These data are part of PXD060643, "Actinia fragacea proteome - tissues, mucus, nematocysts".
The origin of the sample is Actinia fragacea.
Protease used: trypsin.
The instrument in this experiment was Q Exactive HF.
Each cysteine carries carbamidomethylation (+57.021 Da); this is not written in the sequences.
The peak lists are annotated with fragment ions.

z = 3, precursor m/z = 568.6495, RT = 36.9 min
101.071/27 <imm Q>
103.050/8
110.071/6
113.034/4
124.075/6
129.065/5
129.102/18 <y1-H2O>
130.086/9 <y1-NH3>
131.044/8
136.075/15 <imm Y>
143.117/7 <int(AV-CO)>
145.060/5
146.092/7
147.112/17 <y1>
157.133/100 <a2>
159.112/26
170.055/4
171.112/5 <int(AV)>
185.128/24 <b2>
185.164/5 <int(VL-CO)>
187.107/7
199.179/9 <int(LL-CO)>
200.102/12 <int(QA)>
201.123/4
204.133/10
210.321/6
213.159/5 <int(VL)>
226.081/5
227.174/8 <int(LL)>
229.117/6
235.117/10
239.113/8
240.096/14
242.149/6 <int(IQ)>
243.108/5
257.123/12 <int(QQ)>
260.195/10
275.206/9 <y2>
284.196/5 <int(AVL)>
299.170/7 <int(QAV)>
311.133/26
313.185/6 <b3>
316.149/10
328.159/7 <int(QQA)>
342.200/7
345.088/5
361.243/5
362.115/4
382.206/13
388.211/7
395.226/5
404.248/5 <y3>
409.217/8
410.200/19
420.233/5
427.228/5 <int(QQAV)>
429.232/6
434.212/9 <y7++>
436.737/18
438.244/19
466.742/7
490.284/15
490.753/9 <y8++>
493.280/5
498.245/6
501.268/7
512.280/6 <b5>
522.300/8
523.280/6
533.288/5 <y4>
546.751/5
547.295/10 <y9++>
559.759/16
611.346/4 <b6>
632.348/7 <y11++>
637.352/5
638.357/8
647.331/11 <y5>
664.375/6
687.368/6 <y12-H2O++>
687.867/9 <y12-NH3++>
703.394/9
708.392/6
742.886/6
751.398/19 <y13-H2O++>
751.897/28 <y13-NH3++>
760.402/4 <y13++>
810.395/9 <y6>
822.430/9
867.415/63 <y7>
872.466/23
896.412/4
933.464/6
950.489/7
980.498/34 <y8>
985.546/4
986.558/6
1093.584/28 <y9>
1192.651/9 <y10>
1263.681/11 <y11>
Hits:
- AIQQAVLLGYNEEKK [confident, 99%]
Precursor mass error: +0.8 ppm; Backbone bonds with an ion: 13 of 14; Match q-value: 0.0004; Protein: Uncharacterized protein LOC116290938 (LOC116290938, A0A6P8HMQ5); Specificity: one end was not made by the enzyme